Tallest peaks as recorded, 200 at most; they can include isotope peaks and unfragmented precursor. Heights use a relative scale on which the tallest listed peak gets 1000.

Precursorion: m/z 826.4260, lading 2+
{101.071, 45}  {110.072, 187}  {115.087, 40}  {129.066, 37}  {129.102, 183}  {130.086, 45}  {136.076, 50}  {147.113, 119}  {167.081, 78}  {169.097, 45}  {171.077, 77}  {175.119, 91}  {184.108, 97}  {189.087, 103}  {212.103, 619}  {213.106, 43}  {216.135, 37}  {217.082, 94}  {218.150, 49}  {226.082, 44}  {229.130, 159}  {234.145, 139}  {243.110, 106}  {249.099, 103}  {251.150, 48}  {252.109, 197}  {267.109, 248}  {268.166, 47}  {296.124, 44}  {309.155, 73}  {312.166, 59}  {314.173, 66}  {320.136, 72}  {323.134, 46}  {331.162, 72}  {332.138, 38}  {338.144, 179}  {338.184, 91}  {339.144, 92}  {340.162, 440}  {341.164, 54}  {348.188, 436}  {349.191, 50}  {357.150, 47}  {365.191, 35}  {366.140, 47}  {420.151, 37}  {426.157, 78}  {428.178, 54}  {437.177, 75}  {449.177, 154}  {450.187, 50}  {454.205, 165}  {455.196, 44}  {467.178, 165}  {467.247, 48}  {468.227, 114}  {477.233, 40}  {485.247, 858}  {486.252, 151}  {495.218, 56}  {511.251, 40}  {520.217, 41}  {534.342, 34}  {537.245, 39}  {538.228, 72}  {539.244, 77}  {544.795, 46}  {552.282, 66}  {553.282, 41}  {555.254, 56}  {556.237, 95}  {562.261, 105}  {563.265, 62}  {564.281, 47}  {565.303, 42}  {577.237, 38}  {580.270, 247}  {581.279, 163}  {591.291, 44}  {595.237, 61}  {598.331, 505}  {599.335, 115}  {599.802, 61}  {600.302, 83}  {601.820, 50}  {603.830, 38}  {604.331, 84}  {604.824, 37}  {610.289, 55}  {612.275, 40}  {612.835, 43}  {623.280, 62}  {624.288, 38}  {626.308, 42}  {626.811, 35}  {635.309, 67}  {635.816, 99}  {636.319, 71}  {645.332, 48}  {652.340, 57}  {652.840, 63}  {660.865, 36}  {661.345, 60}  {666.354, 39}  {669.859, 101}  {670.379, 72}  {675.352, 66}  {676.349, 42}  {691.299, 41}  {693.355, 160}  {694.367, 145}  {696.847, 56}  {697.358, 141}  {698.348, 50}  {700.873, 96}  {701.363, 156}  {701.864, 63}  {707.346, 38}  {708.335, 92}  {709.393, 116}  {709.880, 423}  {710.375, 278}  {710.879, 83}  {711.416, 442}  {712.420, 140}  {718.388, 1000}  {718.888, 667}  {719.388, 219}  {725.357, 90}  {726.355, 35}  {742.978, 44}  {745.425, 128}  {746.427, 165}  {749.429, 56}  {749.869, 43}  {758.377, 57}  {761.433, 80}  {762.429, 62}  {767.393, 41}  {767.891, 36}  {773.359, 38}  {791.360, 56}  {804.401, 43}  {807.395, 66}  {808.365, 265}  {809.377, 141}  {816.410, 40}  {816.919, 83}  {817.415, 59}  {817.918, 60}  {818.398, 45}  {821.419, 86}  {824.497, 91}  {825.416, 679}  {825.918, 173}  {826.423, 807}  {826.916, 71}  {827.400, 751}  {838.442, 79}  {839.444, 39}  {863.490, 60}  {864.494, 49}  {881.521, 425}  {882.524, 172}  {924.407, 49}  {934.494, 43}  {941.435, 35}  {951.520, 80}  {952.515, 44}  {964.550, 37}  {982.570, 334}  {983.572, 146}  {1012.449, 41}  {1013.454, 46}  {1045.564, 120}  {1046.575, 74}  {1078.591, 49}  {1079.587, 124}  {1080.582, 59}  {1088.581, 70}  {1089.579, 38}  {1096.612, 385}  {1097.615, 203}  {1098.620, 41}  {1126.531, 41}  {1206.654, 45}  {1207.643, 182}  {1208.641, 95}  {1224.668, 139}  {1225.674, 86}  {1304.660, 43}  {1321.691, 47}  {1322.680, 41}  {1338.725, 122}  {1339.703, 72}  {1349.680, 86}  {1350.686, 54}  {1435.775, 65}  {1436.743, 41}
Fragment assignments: 101.071 imm Q | 110.072 imm H | 129.102 y1-H2O | 130.086 y1-NH3 | 147.113 y1 | 184.108 int PN-CO | 189.087 a2 | 212.103 int PN | 213.106 int PN iso1 | 216.135 y2-H2O | 217.082 b2 | 234.145 y2 | 243.110 int NQ | 251.150 int IH | 252.109 int HN | 296.124 b3-H2O | 331.162 y3-NH3 | 339.144 int HNS | 340.162 int PNQ | 341.164 int PNQ iso1 | 348.188 y3 | 349.191 y3 iso1 | 357.150 int NQN | 365.191 int IHN | 428.178 b4 | 454.205 int PNQN | 485.247 y4 | 486.252 y4 iso1 | 538.228 b5-H2O | 555.254 int PNQNT | 556.237 b5 | 598.331 y5 | 599.335 y5 iso1 | 603.830 y11-H2O++ | 604.331 y11-NH3++ | 612.275 int PNQNTG | 612.835 y11++ | 652.840 b12++ | 661.345 y12-NH3++ | 669.859 y12++ | 709.880 y13-NH3++ | 710.375 y13-NH3++ iso1 | 710.879 y13-NH3++ iso2 | 711.416 y6 | 712.420 y6 iso1 | 718.388 y13++ | 718.888 y13++ iso1 | 719.388 y13++ iso2 | 767.393 y14-NH3++ | 767.891 y14-NH3++ iso1 | 824.497 y7 | 826.423 parent++ | 881.521 y8 | 882.524 y8 iso1 | 924.407 b9-NH3 | 941.435 b9 | 964.550 y9-H2O | 982.570 y9 | 983.572 y9 iso1 | 1079.587 y10-NH3 | 1080.582 y10-NH3 iso1 | 1096.612 y10 | 1097.615 y10 iso1 | 1098.620 y10 iso2 | 1206.654 y11-H2O | 1207.643 y11-NH3 | 1208.641 y11-NH3 iso1 | 1224.668 y11 | 1225.674 y11 iso1 | 1304.660 b12 | 1321.691 y12-NH3 | 1338.725 y12 | 1435.775 y13
Possible peptides:
* TDPNQNTGIIIHNSK [0.99]
Modified residues: none
Error: +3.0 ppm
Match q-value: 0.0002

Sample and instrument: The enzyme used for digestion was trypsin. Spectrometer: Q Exactive.